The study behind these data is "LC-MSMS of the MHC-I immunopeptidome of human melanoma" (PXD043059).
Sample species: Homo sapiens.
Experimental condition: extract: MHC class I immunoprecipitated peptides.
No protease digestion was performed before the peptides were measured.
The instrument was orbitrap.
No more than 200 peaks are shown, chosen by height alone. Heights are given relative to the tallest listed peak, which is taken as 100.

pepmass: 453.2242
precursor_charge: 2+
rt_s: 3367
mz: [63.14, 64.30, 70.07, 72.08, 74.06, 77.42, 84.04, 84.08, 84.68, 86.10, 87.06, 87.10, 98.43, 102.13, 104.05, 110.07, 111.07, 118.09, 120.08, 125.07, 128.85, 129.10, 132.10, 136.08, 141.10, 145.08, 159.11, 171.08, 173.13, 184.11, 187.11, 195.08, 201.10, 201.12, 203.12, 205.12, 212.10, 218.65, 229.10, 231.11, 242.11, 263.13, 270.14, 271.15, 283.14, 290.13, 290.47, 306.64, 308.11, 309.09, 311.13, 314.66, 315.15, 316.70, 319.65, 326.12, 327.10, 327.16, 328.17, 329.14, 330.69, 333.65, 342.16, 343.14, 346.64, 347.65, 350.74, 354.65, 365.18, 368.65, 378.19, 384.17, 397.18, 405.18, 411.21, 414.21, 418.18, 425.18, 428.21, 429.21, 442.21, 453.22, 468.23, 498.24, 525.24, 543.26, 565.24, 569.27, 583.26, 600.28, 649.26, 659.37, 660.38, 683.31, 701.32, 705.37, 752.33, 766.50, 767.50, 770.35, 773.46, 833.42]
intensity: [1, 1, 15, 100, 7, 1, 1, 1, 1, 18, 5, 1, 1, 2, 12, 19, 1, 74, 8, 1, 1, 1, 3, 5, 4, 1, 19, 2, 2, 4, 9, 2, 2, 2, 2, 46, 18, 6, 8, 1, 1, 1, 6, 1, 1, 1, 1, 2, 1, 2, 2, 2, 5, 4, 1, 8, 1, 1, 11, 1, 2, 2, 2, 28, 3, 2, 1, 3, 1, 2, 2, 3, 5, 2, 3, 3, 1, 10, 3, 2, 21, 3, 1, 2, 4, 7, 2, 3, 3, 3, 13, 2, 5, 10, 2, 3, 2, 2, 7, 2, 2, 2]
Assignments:
ion	m/z
y1	118.09
y2	205.12
b2	212.10
b3	343.14
b4	442.21
b5	543.26
b6	600.28
b7	701.32
y2-H2O	187.11
b2-NH3	195.08
b3-NH3	326.12
b4-NH3	425.18
b5-H2O	525.24
b7-H2O	683.31
b8-H2O	770.35
a1	87.06
a2	184.11
a3	315.15
a4	414.21
precursor++	453.22
internal VT-CO	173.13
internal PM-CO	201.10
internal VT	201.12
internal MV-CO	203.12
internal PM	229.10
internal MV	231.11
internal PMV	328.17
internal PMVT	429.21
imm(P)	70.07
imm(V)	72.08
imm(T)	74.06
imm(M)	104.05
Likeliest peptide: NPMVTGTSV (0.99)
Modified residues: none
Intensity explained: 67%
Bond coverage: 7 of 8
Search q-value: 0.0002
Residues the ladder does not order: N1-P2